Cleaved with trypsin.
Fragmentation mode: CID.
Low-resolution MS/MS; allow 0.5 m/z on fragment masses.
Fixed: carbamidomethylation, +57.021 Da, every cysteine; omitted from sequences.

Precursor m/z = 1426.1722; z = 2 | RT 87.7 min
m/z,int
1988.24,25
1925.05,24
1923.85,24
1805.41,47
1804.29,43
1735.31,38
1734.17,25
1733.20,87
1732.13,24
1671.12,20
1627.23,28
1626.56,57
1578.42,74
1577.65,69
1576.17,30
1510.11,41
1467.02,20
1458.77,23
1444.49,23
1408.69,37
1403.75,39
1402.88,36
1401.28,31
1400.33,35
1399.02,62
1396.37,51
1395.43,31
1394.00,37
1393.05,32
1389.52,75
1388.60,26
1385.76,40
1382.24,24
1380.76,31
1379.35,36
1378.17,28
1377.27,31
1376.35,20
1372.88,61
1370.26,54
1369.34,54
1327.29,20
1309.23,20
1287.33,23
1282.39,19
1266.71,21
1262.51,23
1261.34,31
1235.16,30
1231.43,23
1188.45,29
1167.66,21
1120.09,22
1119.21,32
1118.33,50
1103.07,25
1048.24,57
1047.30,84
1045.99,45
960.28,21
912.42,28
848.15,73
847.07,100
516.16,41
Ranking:
1. (+42.01)-ASSMVEDPNFQEDQLASLTTEDIIR (prob. 99%)
Modified residues: acetylation on the N-terminus
Formula: C120H191N31O47S
Calculated monoisotopic mass: 2850.3229 Da
Error: +2.4 ppm
Share of listed intensity explained: 24%
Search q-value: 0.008
Observed mass: 2850.330 Da
Order not fixed by the main ion series: M4-V5, E6-E12, D13-Q14, T19-E21, D22-R25
Annotation: y4 (516.16); y7 (847.07); y8 (960.28); y9 (1047.30); y10 (1118.33); y11 (1231.43); y20(2+) (1167.66); y22(2+) (1282.39); y24(2+) (1369.34); b12 (1377.27); b10-NH3 or y19(2+) (1103.07); y9 M+1 (1048.24); y10 M+1 (1119.21); b12 M+1 (1378.17)